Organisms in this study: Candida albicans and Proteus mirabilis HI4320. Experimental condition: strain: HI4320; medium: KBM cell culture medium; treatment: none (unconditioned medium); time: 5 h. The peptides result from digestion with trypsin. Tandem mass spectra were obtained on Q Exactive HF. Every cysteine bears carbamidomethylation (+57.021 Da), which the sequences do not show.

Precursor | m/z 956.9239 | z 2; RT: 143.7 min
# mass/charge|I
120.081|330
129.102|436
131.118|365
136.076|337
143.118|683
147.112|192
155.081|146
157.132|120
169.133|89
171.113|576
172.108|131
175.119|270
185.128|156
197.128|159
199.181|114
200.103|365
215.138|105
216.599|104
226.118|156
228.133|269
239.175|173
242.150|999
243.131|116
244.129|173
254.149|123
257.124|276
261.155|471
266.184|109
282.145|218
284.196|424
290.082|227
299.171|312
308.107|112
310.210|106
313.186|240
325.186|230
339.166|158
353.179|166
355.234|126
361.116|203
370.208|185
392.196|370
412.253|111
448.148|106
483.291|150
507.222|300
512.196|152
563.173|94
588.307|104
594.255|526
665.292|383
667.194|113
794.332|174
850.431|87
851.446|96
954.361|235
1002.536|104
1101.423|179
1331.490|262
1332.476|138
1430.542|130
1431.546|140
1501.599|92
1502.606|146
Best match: GLLQAVDDFCEASDMNK
Confidence in the match: 0.99
Modified residues: only the fixed ones; Precursor error: -0.5 ppm; Backbone bonds with an ion: 14 of 16; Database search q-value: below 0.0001; Protein: Nucleoid-associated protein PMI0825 (PMI0825, B4ET92); Species: Proteus mirabilis; Measured neutral mass: 1911.833 Da
Peak assignments: 120.081: imm F | 129.102: y1-H2O+ | 143.118: a2+ | 147.112: y1+ | 171.113: b2+ | 172.108: int. QA-CO | 200.103: int. QA | 242.150: int. LQ | 244.129: y2-NH3+ | 261.155: y2+ | 266.184: b3-H2O+ | 284.196: b3+ | 290.082: int. CE | 299.171: int. QAV | 308.107: int. FC | 313.186: int. LQA | 355.234: int. LLQ | 361.116: int. CEA | 392.196: y3+ | 412.253: b4+ | 448.148: int. CEAS | 483.291: b5+ | 507.222: y4+ | 594.255: y5+ | 665.292: y6+ | 794.332: y7+ | 954.361: y8+ | 1101.423: y9+ | 1331.490: y11+ | 1430.542: y12+ | 1431.546: y12+ isotope | 1501.599: y13+ | 1502.606: y13+ isotope